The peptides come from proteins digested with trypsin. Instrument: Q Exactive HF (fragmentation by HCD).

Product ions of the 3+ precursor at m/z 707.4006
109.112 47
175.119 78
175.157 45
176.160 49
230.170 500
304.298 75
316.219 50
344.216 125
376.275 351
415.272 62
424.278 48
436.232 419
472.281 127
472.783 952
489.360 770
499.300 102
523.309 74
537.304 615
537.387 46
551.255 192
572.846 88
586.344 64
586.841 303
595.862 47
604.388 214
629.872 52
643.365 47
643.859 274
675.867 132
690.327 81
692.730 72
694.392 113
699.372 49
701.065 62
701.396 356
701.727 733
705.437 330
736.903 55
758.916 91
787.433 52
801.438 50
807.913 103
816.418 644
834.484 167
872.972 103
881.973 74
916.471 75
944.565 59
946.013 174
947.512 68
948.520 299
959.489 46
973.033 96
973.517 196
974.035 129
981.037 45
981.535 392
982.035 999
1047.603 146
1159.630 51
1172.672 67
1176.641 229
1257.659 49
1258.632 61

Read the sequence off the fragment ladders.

Precursor m/z 707.4006 at 3+ works out to 2119.180 Da neutral mass.

y ladder (C-terminus first), start = water + proton (19.018):
y1 376.275: +357.257 = K(+229.16)
y2 489.360: +113.085 = L/I
y3 604.388: +115.028 = D
y4 705.437: +101.049 = T
y5 834.484: +129.047 = E
y6 948.520: +114.036 = N
y7 1047.603: +99.083 = V
y8 1176.641: +129.038 = E
From the end of the y ladder to the whole peptide (MH+): 943.55 = a gap that this step does not resolve

Starting from a proton (1.007), the b series reads from the N-terminus:
b1 344.216: +343.209 = N with the terminal +229.16
b? 944.565: +600.349 = a gap that this step does not resolve
b? 1172.672: +228.107 = possibly D + L/I, or E + V, or M + P

Combined: [TMT6plex]-N(600.349 Da)EVNETDLK[TMT6plex]. These steps give only the mass of each gap. L = Leu or Ile.

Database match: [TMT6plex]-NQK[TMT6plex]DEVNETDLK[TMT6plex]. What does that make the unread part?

600.349 Da is QK[TMT6plex]D, whose residues add up to 600.343.
Calculated mass 2119.173 Da; observed 2119.180 Da.

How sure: confident
Annotated peaks: cleaved tag (230.170), a1+ (316.219), b1+ (344.216), y1+ (376.275), b3++ (415.272), b4++ (472.783), y2+ (489.360), b5++ (537.304), b6++ (586.841), y3+ (604.388), b7++ (643.859), b8-H2O++ (699.372), p-H2O+++ (701.396), p-NH3+++ (701.727), y4+ (705.437), b9++ (758.916), b10-NH3++ (807.913), b10++ (816.418), y5+ (834.484), b11++ (872.972), b4+ (944.565), y6+ (948.520), y7+ (1047.603), b6+ (1172.672), y8+ (1176.641)